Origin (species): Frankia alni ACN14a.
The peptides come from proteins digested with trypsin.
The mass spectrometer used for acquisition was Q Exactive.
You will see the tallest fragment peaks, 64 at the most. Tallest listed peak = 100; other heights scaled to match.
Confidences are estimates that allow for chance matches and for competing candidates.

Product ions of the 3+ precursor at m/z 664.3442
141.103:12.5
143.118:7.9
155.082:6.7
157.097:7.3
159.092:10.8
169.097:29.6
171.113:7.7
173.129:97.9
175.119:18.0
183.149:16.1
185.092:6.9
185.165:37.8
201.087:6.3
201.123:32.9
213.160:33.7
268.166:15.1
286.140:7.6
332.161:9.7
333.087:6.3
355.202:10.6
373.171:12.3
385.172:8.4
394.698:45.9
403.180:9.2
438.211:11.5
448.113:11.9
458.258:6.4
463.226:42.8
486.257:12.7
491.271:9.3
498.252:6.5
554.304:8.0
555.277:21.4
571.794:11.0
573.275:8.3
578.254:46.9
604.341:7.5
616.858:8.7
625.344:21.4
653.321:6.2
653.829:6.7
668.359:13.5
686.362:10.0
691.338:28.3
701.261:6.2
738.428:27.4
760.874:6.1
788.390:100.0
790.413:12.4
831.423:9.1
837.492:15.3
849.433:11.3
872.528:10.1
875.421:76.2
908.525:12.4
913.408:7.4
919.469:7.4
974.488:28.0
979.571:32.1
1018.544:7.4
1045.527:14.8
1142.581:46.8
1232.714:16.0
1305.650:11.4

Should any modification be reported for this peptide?
Negative.

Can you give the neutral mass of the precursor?
1990.011 Da, from (m/z − 1.00728) × 3.

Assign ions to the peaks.
mz,ion
175.119,y1 +R
463.226,y4 +SNS
578.254,y5 +D
691.338,y6 +L
788.390,y7 +P
394.698,y7^2+
875.421,y8 +S
438.211,y8^2+
974.488,y9 +V
1045.527,y10 +A
1142.581,y11 +P
571.794,y11^2+
1305.650,y12 +Y
653.321,y12^2+
201.123,b2 +SI
403.180,b4 +SD
849.433,b8
385.172,b4-H2O
498.252,b5-H2O
555.277,b6-H2O
668.359,b7-H2O
831.423,b8-H2O
173.129,a2
141.103,PA-CO internal
143.118,LG-CO internal
157.097,SP-CO internal
169.097,PA internal
171.113,LG internal
185.092,SP internal
268.166,PAV internal
286.140,DLG internal
332.161,YPA internal
373.171,SDLG internal

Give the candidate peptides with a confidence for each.
SISDLGIYPAVSPLDSNSR (0.99)

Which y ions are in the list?
y1, y4, y5, y6, y7, y8, y9, y10, y11 and y12.

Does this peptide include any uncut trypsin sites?
None present.

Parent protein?
ATP synthase subunit beta (atpD, Q0RDB4), residues 344 to 362.